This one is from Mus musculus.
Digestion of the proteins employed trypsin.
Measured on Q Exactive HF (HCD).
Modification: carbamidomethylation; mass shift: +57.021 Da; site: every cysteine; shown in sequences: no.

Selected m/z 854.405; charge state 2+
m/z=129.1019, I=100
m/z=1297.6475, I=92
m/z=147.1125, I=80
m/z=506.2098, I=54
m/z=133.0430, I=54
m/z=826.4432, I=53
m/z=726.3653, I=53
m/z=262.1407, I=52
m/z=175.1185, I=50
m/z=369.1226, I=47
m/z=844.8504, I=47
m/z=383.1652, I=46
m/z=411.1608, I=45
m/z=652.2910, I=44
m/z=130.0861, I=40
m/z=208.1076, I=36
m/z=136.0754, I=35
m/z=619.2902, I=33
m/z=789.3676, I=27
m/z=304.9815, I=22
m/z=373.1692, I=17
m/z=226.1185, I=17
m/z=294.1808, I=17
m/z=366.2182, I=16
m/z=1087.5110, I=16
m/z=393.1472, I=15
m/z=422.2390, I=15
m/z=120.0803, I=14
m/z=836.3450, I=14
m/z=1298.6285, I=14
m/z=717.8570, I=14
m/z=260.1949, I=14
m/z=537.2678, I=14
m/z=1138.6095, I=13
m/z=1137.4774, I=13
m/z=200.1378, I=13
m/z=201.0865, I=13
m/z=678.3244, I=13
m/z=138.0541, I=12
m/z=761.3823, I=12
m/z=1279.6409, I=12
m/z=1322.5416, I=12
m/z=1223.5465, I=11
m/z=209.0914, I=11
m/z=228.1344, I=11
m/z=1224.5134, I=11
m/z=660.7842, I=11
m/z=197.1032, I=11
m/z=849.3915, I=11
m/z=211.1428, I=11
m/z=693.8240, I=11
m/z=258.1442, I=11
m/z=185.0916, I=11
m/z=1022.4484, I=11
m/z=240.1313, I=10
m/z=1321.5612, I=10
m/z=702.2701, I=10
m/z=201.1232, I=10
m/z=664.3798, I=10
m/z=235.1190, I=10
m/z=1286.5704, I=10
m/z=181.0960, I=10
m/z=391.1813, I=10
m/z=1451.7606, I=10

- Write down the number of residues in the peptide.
  A total of 16 residues.

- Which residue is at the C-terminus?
  K (lysine).

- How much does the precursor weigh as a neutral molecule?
  The m/z less the proton mass (1.00728), all multiplied by 2, is 1706.795 Da.

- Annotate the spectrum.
  * 147.1125 = y1+ +K
* 294.1808 = y2+ +F
* 422.2390 = y4+ +GA
* 537.2678 = y5+ +D
* 652.2910 = y6+ +N(deam)
* 1087.5110 = y10+
* 1297.6475 = y12+ +PL
* 717.8570 = y13++ +H
* 761.3823 = y14++ +S
* 411.1608 = b4+
* 678.3244 = b7+ +PLG
* 1286.5704 = b12+
* 129.1019 = y1-H2O+
* 130.0861 = y1-NH3+
* 1279.6409 = y12-H2O+
* 393.1472 = b4-H2O+
* 383.1652 = a4+
* 120.0803 = imm(F)

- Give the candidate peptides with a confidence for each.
  DASHPLGLQHN(deam)DGAFK, probability 99%

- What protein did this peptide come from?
  Tudor domain-containing protein 3 (Tdrd3, Q91W18), residues 482 to 497.

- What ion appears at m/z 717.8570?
  Ion y13++ is the peak at m/z 717.8570: the last 13 residues (HPLGLQHNDGAFK), charge 2+.

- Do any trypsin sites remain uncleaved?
  Zero missed sites.

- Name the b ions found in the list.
  b4, b7 and b12.